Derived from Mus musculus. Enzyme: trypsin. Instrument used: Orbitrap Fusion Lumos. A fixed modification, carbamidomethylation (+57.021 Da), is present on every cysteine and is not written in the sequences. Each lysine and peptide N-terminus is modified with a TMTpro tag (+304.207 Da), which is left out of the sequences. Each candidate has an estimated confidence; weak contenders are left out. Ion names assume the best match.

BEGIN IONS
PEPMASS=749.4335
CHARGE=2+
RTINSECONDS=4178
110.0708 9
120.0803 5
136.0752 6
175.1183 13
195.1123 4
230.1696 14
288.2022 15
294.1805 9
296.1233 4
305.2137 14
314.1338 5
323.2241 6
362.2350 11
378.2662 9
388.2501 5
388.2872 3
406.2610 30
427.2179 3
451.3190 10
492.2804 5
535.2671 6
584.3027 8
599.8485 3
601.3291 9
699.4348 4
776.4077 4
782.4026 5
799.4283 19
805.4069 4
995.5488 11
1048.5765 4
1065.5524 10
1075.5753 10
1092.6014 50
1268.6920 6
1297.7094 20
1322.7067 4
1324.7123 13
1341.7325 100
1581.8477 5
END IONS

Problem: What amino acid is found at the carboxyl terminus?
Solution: The residue is arginine (R).

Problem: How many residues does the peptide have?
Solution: 11 residues.

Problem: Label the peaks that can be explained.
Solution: 175.1183 y1; 288.2022 y2; 601.3291 y5; 799.4283 y7; 995.5488 y9; 1092.6014 y10; 406.2610 b1; 699.4348 b4; 584.3027 y5-NH3; 782.4026 y7-NH3; 1075.5753 y10-NH3; 378.2662 a1; 294.1805 int. PPV; 296.1233 int. PSE-H2O; 314.1338 int. PSE; 427.2179 int. PSEI; 492.2804 int. PPVPT; 305.2137 intact tag

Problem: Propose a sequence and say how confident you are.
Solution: TPPVPTPSEIR 99%

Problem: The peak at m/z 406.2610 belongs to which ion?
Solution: The peak at m/z 406.2610 is b1: the first residue (T), charge 1+.

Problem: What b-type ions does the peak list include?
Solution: b1 and b4.